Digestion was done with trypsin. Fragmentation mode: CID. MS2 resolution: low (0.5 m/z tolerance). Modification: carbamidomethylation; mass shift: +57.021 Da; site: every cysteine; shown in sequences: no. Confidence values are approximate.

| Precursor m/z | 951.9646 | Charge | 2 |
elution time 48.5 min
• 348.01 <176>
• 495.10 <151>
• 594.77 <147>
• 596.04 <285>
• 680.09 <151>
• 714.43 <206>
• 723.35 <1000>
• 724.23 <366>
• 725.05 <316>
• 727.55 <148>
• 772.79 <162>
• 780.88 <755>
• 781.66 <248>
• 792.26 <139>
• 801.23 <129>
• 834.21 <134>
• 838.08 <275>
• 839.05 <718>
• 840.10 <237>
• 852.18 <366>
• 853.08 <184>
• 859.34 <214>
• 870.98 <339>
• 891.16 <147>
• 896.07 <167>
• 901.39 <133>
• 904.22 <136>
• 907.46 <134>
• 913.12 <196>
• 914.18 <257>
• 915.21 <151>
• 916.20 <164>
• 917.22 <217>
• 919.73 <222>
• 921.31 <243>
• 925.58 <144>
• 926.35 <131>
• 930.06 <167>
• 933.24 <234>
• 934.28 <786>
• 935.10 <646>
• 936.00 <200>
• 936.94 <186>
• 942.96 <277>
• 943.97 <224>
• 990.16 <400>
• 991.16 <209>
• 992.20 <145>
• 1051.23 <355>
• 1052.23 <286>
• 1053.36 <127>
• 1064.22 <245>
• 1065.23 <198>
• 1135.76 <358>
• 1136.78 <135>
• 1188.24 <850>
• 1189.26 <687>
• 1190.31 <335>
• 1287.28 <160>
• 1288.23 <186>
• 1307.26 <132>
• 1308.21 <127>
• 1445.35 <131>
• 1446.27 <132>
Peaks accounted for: y4 (348.01); y5 (495.10); y6 (596.04); y8 (839.05); y10 (1051.23); y11 (1188.24); y11²⁺ (594.77); y12 (1287.28); y14 (1445.35); y14²⁺ (723.35); y15²⁺ (780.88); y16²⁺ (838.08); b8 (852.18); b10 (1064.22); b12 (1307.26); b9-H2O (933.24); precursor-H2O²⁺ (942.96); y8+i (840.10); b8+i (853.08); y10+i (1052.23); b10+i (1065.23); y11+i (1189.26); b12+i (1308.21); y14+i (1446.27)
Plausible peptides:
1) LNDDGTVHVLNETFSGGK | high
Molecular formula: C81H127N23O30; Theoretical neutral mass: 1901.9119 Da; Intensity explained: 47%; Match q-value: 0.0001